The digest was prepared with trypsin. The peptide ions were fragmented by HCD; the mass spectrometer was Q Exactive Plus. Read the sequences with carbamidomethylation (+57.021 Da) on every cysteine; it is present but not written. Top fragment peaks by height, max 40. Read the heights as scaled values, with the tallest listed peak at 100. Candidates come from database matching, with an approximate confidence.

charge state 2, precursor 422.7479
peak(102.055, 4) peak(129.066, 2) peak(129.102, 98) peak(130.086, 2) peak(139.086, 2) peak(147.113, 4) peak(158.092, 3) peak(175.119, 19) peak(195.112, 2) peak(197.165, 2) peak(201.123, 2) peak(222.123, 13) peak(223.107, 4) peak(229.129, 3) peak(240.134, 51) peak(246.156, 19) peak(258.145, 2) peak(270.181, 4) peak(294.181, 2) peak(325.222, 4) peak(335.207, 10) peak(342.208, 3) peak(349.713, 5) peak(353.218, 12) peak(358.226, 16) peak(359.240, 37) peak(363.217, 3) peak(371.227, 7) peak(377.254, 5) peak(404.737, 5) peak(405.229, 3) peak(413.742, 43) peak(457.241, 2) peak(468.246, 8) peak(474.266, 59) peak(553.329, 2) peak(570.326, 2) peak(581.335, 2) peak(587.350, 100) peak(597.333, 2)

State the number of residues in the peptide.
It has 7 residues.

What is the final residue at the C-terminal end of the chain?
R = arginine.

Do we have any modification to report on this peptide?
No reportable modification.

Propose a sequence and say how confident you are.
  EKLDIAR, probability 98%

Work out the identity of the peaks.
y1 = 175.119; y2 = 246.156; y3 = 359.240; y4 = 474.266; y5 = 587.350; y5 2+ = 294.181; y6 2+ = 358.226; b2 = 258.145; b3 = 371.227; y1-NH3 = 158.092; y2-NH3 = 229.129; y4-NH3 = 457.241; y5-NH3 = 570.326; y6-NH3 2+ = 349.713; b2-H2O = 240.134; b3-H2O = 353.218; b4-H2O = 468.246; a1 = 102.055; prec-H2O 2+ = 413.742

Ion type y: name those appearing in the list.
y1, y2, y3, y4, y5 and y6.

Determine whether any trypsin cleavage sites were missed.
The number of missed sites is 1: after K2.

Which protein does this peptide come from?
2-isopropylmalate synthase (AXG93_1200s1730, A0A176WL07), residues 121 to 127; the same sequence is also encoded elsewhere (other genes: 1).